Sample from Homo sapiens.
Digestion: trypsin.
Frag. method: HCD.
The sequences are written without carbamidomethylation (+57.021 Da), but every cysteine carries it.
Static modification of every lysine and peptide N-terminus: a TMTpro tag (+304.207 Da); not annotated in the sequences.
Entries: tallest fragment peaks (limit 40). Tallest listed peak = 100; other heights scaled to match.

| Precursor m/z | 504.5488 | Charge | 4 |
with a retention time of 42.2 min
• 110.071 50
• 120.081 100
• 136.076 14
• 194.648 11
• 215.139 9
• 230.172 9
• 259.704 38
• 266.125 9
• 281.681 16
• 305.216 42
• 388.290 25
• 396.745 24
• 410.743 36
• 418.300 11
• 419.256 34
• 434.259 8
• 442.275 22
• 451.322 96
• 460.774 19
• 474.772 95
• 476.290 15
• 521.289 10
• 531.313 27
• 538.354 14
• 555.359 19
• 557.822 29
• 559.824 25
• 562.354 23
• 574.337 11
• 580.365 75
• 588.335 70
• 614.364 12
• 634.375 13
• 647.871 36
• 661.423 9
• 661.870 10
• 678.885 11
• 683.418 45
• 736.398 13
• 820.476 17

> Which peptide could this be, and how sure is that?
HIQHQLGGFLEK
Conf.: high

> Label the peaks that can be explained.
110.071 imm H
120.081 imm F
266.125 internal QH
281.681 y2-H2O++
305.216 cleaved tag
410.743 b4++
442.275 b1+
451.322 y1+
474.772 b5++
531.313 b6++
555.359 b2+
559.824 b7++
562.354 y2-H2O+
580.365 y2+
588.335 b8++
661.870 b9++
683.418 b3+
820.476 b4+

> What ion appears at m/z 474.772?
At m/z 474.772: b5++, corresponding to the first 5 residues (HIQHQ), charge 2+.

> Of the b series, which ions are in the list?
b1, b2, b3, b4, b5, b6, b7, b8 and b9.

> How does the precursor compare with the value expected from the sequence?
With a calculated m/z of 504.5475, the error comes to +2.6 ppm.